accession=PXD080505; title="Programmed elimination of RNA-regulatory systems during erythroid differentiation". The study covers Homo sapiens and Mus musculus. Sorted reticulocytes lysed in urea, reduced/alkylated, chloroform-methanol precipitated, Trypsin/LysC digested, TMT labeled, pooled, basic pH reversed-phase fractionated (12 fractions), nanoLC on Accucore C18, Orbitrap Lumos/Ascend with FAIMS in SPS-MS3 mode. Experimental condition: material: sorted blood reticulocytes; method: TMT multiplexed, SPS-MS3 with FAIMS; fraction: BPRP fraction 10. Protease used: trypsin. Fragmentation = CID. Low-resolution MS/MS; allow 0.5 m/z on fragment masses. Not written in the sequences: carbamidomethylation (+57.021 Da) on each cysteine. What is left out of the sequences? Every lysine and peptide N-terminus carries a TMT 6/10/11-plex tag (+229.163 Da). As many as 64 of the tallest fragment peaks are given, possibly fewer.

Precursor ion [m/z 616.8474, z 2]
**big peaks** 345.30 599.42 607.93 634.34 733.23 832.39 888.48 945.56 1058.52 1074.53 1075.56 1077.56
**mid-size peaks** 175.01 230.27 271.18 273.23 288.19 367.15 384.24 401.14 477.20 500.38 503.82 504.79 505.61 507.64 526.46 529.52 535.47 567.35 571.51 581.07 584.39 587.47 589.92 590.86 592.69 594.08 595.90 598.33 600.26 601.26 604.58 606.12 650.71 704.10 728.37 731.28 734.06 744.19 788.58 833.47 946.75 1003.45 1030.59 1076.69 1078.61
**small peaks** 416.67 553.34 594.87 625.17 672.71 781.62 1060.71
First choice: DCEVVLLR [near certain, 99%]
Modified residues: only the fixed ones
Formula: C50[13C]4H94N13[15N]O16S
Intensity explained: 61%
Bond coverage: 7 of 7
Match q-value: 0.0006
Observed mass: 1231.680 Da
Order taken from the database: none
Assigned peaks: 175.01 = y1; 271.18 = y2-NH3; 288.19 = y2; 345.30 = b1; 384.24 = y3-NH3; 401.14 = y3; 477.20 = a2; 500.38 = y4; 599.42 = y5; 600.26 = y5 iso1; 606.12 = a3; 607.93 = parent-H2O++; 634.34 = b3; 728.37 = y6; 733.23 = b4; 734.06 = b4 iso1; 832.39 = b5; 833.47 = b5 iso1; 888.48 = y7; 945.56 = b6; 946.75 = b6 iso1; 1030.59 = a7; 1058.52 = b7